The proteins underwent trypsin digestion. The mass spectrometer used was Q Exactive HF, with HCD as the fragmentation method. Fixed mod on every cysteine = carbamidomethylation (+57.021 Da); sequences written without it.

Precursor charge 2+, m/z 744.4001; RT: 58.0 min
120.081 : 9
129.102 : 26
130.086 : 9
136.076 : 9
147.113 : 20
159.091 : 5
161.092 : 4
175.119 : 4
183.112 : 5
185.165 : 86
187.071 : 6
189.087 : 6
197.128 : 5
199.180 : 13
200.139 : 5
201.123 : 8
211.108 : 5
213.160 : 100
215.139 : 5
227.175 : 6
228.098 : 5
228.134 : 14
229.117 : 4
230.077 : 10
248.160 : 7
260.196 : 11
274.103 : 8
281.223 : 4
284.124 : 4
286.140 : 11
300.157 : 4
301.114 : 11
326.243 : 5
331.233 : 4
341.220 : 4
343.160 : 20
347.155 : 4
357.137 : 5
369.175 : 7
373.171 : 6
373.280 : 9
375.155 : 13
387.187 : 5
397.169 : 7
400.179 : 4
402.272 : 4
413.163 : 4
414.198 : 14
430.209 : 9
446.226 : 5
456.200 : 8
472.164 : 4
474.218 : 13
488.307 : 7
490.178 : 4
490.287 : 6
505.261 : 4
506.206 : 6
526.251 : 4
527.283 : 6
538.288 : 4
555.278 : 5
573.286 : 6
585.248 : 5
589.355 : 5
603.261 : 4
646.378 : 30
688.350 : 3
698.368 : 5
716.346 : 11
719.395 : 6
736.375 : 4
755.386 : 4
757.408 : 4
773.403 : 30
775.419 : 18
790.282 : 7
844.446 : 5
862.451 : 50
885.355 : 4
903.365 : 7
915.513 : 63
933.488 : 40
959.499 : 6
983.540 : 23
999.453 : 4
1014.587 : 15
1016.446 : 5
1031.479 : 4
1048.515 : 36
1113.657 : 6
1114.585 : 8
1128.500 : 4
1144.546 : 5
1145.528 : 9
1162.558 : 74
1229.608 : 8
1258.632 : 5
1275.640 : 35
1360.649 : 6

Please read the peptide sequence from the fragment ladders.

The precursor m/z of 744.4001 at charge 2+ translates to a neutral mass of 1486.786 Da.

y ions, from the C-terminus, starting at water plus a proton (19.018):
y1 147.113: +128.095 = K
y2 260.196: +113.083 = L/I
y3 373.280: +113.084 = L/I
y4 488.307: +115.027 = D
y5 589.355: +101.048 = T
y6 646.378: +57.023 = G
y7 775.419: +129.041 = E
y8 862.451: +87.032 = S
y9 933.488: +71.037 = A
y10 1048.515: +115.027 = D
y11 1162.558: +114.043 = N
y12 1275.640: +113.082 = L/I
Spacing between the final y ion and MH+: 212.15 = a gap that fits L/I + V (order open)

Beginning at a proton (1.007), read the b ions from the N-terminus:
b2 213.160: +212.153 = a gap that fits L/I + V (order open)
b3 326.243: +113.083 = L/I

Together the steps give [gap 212.153]LNDASEGTDLLK, with each open stretch written as its mass. Leu and Ile weigh the same, so both are written L.

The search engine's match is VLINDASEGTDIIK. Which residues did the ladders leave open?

VL accounts for the 212.153 gap (calc. 212.152).
Total: 1486.788 Da calculated, 1486.786 Da from the precursor.

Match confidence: 0.99
What each peak is: y1-H2O = 129.10, y1-NH3 = 130.09, y1 = 147.11, a2 = 185.17, internal DA = 187.07, internal LI-CO = 199.18, internal IN-CO = 200.14, internal DI-CO = 201.12, b2 = 213.16, internal LI = 227.18, internal IN = 228.13, internal DI = 229.12, internal ND = 230.08, y2 = 260.20, internal DAS = 274.10, internal NDA = 301.11, b3 = 326.24, internal LIN = 341.22, internal IND = 343.16, y3 = 373.28, internal GTDI = 387.19, internal INDA = 414.20, y4 = 488.31, b5-NH3 = 538.29, y5 = 589.36, y6 = 646.38, y7-H2O = 757.41, y7 = 775.42, y8-H2O = 844.45, y8 = 862.45, y9 = 933.49, y10-NH3 = 1031.48, y10 = 1048.52, y11-H2O = 1144.55, y11-NH3 = 1145.53, y11 = 1162.56, y12 = 1275.64